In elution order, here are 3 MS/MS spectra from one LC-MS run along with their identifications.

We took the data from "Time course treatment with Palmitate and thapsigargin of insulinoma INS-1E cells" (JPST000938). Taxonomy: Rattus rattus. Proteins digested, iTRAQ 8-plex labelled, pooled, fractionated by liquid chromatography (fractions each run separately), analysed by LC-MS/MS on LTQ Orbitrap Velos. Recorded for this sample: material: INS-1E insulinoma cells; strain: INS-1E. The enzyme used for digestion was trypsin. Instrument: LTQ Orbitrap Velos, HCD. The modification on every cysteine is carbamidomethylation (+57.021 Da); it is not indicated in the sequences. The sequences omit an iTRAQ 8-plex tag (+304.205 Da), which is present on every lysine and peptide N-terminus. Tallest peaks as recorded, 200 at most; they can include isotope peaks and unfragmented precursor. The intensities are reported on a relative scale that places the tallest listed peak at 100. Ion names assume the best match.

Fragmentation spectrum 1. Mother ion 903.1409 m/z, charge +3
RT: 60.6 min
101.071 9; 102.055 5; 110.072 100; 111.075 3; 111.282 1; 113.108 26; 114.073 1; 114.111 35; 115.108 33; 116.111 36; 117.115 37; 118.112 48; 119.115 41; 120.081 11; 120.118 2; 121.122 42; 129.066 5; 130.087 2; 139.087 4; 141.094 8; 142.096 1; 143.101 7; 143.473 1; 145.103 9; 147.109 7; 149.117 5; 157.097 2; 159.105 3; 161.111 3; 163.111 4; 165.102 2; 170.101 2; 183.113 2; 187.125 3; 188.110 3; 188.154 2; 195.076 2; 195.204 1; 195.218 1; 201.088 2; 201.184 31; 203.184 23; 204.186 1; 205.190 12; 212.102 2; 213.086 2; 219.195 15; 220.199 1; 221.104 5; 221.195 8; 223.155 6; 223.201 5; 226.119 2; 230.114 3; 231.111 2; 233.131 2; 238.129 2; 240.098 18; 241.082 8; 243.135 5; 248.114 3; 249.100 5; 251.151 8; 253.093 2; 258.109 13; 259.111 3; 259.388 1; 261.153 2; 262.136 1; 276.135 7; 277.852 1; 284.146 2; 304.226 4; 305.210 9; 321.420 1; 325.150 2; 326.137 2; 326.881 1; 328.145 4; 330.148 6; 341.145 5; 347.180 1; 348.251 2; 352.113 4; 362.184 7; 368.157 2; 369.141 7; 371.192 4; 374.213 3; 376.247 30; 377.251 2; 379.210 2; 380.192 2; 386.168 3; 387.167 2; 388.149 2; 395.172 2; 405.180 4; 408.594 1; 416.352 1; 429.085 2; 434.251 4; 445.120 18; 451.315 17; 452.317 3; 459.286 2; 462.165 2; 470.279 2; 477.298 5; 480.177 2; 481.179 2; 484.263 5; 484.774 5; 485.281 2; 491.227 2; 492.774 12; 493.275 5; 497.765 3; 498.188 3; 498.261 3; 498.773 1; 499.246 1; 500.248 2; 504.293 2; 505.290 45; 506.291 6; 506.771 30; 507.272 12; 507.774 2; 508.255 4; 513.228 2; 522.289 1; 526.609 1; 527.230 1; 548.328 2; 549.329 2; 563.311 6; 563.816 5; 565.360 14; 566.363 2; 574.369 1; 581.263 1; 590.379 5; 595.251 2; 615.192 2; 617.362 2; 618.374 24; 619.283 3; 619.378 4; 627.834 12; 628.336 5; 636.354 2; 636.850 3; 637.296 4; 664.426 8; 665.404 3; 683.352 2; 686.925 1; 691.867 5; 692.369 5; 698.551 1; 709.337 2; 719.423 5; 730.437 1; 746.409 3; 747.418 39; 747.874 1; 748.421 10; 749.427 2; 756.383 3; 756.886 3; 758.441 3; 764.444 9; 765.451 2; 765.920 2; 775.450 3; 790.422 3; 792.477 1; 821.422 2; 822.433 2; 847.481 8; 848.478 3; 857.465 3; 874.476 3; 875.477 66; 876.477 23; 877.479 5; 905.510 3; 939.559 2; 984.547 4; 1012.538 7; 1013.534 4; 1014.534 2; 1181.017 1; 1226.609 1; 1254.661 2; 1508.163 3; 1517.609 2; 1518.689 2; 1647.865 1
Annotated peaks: 451.315 [y1+], 565.360 [y2+], 664.426 [y3+], 792.477 [y4+], 939.559 [y5+], 470.279 [y5++], 376.247 [b1+], 505.290 [b2+], 618.374 [b3+], 747.418 [b4+], 875.477 [b5+], 1012.538 [b6+], 506.771 [b6++], 563.311 [b7++], 1254.661 [b8+], 627.834 [b8++], 691.867 [b9++], 756.383 [b10++], 548.328 [y2-NH3+], 775.450 [y4-NH3+], 857.465 [b5-H2O+], 497.765 [b6-H2O++], 498.261 [b6-NH3++], 683.352 [b9-NH3++], 747.874 [b10-NH3++], 348.251 [a1+], 477.298 [a2+], 590.379 [a3+], 719.423 [a4+], 847.481 [a5+], 984.547 [a6+], 223.155 [int(HL-CO)], 230.114 [int(EQ-CO)], 240.098 [int(EQ-H2O)], 243.135 [int(EL)], 251.151 [int(HL)], 258.109 [int(EQ)], 276.135 [int(FQ)], 362.184 [int(HLE-H2O)], 368.157 [int(QEQ-H2O)], 371.192 [int(LEQ)], 379.210 [int(QHL)], 380.192 [int(HLE)], 386.168 [int(QEQ)], 387.167 [int(QEF-H2O)], 395.172 [int(EQH)], 405.180 [int(QEF)], 508.255 [int(LEQH)], 101.071 [imm(Q)], 102.055 [imm(E)], 110.072 [imm(H)], 305.210 [cleaved tag], 113.108 [reporter], 114.111 [reporter], 115.108 [reporter], 116.111 [reporter], 117.115 [reporter], 118.112 [reporter], 119.115 [reporter], 120.118 [reporter], 121.122 [reporter], 111.075 [imm(H) 13C], 259.111 [int(EQ) 13C], 377.251 [b1+ 13C], 452.317 [y1+ 13C], 506.291 [b2+ 13C], 507.272 [b6++ 13C], 507.774 [b6++ 13C2], 563.816 [b7++ 13C], 566.363 [y2+ 13C], 619.378 [b3+ 13C], 628.336 [b8++ 13C], 692.369 [b9++ 13C], 748.421 [b4+ 13C], 749.427 [b4+ 13C2], 756.886 [b10++ 13C], 848.478 [a5+ 13C], 876.477 [b5+ 13C], 877.479 [b5+ 13C2], 1013.534 [b6+ 13C], 1014.534 [b6+ 13C2]
Candidate sequences:
1. AELEQHLEQEQEFQVNK, probability 99%
Mass error: -2.4 ppm | Intensity explained: 70% | Precursor neutral mass: 2706.401 Da

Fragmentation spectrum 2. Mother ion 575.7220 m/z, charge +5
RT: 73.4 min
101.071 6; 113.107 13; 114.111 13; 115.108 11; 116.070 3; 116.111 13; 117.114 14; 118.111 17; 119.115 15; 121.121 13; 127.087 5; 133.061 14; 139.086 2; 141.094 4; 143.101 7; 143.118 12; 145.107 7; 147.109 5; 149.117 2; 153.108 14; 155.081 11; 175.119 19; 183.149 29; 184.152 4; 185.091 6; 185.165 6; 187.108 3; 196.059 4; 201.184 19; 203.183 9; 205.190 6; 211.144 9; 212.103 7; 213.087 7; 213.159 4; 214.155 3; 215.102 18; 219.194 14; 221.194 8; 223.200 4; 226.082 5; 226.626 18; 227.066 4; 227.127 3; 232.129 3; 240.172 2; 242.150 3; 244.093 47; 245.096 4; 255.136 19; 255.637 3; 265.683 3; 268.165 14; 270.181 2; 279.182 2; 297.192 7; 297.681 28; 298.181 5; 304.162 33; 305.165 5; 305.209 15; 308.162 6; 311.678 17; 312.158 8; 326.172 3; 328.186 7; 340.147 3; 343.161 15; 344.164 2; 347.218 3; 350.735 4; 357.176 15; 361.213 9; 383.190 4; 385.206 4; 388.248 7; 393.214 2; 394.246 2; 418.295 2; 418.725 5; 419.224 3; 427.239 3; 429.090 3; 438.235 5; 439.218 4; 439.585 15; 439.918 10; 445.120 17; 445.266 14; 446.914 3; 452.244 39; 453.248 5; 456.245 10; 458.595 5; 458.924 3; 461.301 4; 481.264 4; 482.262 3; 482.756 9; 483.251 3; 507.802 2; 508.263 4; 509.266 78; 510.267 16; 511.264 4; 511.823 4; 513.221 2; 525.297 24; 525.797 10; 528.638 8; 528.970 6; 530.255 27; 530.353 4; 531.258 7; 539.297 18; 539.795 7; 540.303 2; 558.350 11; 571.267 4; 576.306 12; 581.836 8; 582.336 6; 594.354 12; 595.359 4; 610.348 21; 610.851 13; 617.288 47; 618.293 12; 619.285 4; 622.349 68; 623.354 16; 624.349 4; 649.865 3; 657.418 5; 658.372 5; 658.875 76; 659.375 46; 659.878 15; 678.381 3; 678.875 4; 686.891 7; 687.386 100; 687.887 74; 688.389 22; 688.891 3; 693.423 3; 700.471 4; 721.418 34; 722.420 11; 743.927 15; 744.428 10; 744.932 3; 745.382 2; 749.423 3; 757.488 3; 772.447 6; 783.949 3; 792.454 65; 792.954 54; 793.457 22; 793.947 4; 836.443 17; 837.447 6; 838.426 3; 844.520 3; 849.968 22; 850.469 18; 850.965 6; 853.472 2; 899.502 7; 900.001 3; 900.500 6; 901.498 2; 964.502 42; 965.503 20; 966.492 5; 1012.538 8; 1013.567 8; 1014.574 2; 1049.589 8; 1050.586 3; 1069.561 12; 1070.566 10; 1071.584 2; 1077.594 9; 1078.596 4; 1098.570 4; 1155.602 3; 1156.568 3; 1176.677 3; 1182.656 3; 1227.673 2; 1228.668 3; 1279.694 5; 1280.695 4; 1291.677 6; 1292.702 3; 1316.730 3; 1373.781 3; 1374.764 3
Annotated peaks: 175.119 [y1+], 304.162 [y2+], 530.255 [y4+], 617.288 [y5+], 1049.589 [y6+], 525.297 [y6++], 581.836 [y7++], 610.348 [y8++], 1316.730 [y9+], 658.875 [y9++], 439.585 [y9+++], 1373.781 [y10+], 687.386 [y10++], 458.595 [y10+++], 743.927 [y11++], 792.454 [y12++], 528.638 [y12+++], 849.968 [y13++], 899.502 [y14++], 452.244 [b1+], 509.266 [b2+], 622.349 [b3+], 721.418 [b4+], 836.443 [b5+], 964.502 [b6+], 1077.594 [b7+], 1291.677 [b9+], 513.221 [y4-NH3+], 649.865 [y9-H2O++], 678.381 [y10-H2O++], 678.875 [y10-NH3++], 783.949 [y12-NH3++], 445.266 [b2-CH4SO+], 558.350 [b3-CH4SO+], 657.418 [b4-CH4SO+], 772.447 [b5-CH4SO+], 900.500 [b6-CH4SO+], 1227.673 [b9-CH4SO+], 594.354 [a3+], 693.423 [a4+], 127.087 [int(GP-CO)], 155.081 [int(GP)], 183.149 [int(PL-CO)], 185.091 [int(SP)], 185.165 [int(LV-CO)], 187.108 [int(VD-CO)], 211.144 [int(PL)], 212.103 [int(GPG)], 213.087 [int(DP)], 213.159 [int(LV)], 214.155 [int(QL-CO)], 215.102 [int(VD)], 242.150 [int(QL)], 244.093 [int(DQ)], 268.165 [int(PLG)], 270.181 [int(GLV)], 312.158 [int(VDP)], 326.172 [int(DPL)], 328.186 [int(LVD)], 343.161 [int(VDQ)], 357.176 [int(DQL)], 383.190 [int(DPLG)], 385.206 [int(GLVD)], 456.245 [int(LVDQ)], 700.471 [int(PGIK)], 101.071 [imm(Q)], 305.209 [cleaved tag], 113.107 [reporter], 114.111 [reporter], 115.108 [reporter], 116.111 [reporter], 117.114 [reporter], 118.111 [reporter], 119.115 [reporter], 121.121 [reporter], 184.152 [int(PL-CO) 13C], 245.096 [int(DQ) 13C], 305.165 [y2+ 13C], 344.164 [int(VDQ) 13C], 439.918 [y9+++ 13C], 453.248 [b1+ 13C], 458.924 [y10+++ 13C], 510.267 [b2+ 13C], 511.264 [b2+ 13C2], 525.797 [y6++ 13C], 528.970 [y12+++ 13C], 531.258 [y4+ 13C], 582.336 [y7++ 13C], 595.359 [a3+ 13C], 610.851 [y8++ 13C], 618.293 [y5+ 13C], 623.354 [b3+ 13C], 624.349 [b3+ 13C2], 659.375 [y9++ 13C], 659.878 [y9++ 13C2], 687.887 [y10++ 13C], 688.389 [y10++ 13C2], 688.891 [y10++ 13C3], 722.420 [b4+ 13C], 744.428 [y11++ 13C], 744.932 [y11++ 13C2], 792.954 [y12++ 13C], 793.457 [y12++ 13C2], 793.947 [y12++ 13C3], 837.447 [b5+ 13C], 850.469 [y13++ 13C], 850.965 [y13++ 13C2], 900.001 [y14++ 13C], 901.498 [b6-CH4SO+ 13C], 965.503 [b6+ 13C], 966.492 [b6+ 13C2], 1050.586 [y6+ 13C], 1078.596 [b7+ 13C], 1228.668 [b9-CH4SO+ 13C], 1292.702 [b9+ 13C], 1374.764 [y10+ 13C]
Candidate sequences:
1. M(+15.99)GLVDQLVDPLGPGIKSPEER, probability 99%
Mass error: -1.6 ppm | Intensity explained: 77% | Precursor neutral mass: 2873.574 Da

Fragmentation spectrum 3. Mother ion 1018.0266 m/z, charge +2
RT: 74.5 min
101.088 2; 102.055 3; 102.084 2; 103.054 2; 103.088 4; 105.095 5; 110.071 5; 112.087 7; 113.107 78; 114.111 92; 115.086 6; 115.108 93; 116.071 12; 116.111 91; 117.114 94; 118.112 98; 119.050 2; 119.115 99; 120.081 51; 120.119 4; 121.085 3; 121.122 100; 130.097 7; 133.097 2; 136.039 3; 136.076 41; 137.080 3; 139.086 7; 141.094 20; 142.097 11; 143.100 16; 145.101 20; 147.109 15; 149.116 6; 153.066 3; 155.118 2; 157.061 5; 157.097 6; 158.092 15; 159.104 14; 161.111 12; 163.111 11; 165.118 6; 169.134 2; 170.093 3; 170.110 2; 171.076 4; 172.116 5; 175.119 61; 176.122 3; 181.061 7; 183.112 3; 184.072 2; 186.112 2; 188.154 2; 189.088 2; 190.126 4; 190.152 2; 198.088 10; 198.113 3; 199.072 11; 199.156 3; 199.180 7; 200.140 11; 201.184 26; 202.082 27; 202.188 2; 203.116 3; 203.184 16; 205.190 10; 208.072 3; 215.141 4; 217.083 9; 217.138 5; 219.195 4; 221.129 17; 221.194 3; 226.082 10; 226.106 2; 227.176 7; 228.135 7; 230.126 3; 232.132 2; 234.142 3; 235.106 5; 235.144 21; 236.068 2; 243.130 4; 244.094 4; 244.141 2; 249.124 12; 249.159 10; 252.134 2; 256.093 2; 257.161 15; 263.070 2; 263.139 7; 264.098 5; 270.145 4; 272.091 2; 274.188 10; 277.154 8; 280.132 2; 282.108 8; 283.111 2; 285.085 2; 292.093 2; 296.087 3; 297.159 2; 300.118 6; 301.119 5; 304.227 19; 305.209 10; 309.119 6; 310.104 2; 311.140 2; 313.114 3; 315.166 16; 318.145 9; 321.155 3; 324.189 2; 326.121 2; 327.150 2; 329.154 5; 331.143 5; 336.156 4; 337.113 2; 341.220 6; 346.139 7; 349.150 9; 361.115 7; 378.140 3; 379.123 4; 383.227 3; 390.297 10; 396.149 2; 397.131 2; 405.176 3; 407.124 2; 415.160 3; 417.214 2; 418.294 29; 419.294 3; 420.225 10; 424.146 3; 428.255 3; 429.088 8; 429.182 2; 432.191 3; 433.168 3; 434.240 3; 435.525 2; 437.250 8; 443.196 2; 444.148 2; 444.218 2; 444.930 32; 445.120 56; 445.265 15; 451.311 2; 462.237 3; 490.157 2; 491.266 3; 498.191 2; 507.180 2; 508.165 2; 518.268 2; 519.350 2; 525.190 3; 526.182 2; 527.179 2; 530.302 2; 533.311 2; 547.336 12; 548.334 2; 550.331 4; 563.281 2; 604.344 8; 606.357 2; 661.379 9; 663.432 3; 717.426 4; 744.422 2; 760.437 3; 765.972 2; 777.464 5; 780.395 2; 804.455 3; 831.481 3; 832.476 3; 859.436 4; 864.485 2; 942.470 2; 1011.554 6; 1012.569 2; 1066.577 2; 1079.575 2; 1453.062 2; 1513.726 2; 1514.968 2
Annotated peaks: 175.119 [y1+], 274.188 [y2+], 437.250 [y3+], 550.331 [y4+], 663.432 [y5+], 777.464 [y6+], 864.485 [y7+], 1011.554 [y8+], 418.294 [b1+], 547.336 [b2+], 661.379 [b3+], 158.092 [y1-NH3+], 257.161 [y2-NH3+], 420.225 [y3-NH3+], 533.311 [y4-NH3+], 760.437 [y6-NH3+], 744.422 [b4-CH4SO+], 859.436 [b5-CH4SO+], 390.297 [a1+], 519.350 [a2+], 297.159 [int(SNL-H2O)], 315.166 [int(SNL)], 318.145 [int(TFS-H2O)], 331.143 [int(FSN-H2O)], 336.156 [int(TFS)], 341.220 [int(NLL)], 349.150 [int(FSN)], 428.255 [int(SNLL)], 462.237 [int(FSNL)], 102.055 [imm(E)], 112.087 [imm(R-NH3)], 136.076 [imm(Y)], 305.209 [cleaved tag], 113.107 [reporter], 114.111 [reporter], 115.108 [reporter], 116.111 [reporter], 117.114 [reporter], 118.112 [reporter], 119.115 [reporter], 120.119 [reporter], 121.122 [reporter], 137.080 [imm(Y) 13C], 176.122 [y1+ 13C], 419.294 [b1+ 13C], 548.334 [b2+ 13C], 1012.569 [y8+ 13C]
Candidate sequences:
1. IENM(+15.99)DTFSNLLYVR, probability 99%
Mass error: -0.6 ppm | Intensity explained: 54% | Precursor neutral mass: 2034.039 Da